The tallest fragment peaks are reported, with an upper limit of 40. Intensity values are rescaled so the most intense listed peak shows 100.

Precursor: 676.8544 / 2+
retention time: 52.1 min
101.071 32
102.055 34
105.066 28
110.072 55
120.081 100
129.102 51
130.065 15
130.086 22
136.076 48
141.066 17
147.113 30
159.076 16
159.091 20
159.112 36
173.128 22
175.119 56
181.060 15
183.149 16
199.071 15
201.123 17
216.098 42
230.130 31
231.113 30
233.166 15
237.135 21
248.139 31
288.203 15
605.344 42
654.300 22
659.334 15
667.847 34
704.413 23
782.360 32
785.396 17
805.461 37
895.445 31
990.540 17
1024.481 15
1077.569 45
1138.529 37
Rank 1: QFSGQTVSIMVR, probability 99%
Modified residues: none | Calculated monoisotopic mass: 1351.6918 Da | Error: +1.8 ppm | Backbone bonds with an ion: 6 of 11 | Protein match: GEO08380p1 (RPA3, Q9VYW3) | Residues: 17-28 | Taxon: Drosophila melanogaster | Order not fixed by the main ion series: Q1-F2, G4-Q5, S8-V11
Peaks accounted for: 120.08 (imm(F)), 175.12 (y1), 1077.57 (y10), 605.34 (y5), 805.46 (y7), 667.85 (precursor-H2O^2+), 101.07 (a1), 248.14 (a2), 704.41 (y6), 990.54 (y9)

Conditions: The sample was obtained from Drosophila melanogaster. Protein digestion was performed with trypsin. Run on Q Exactive, fragmented with HCD.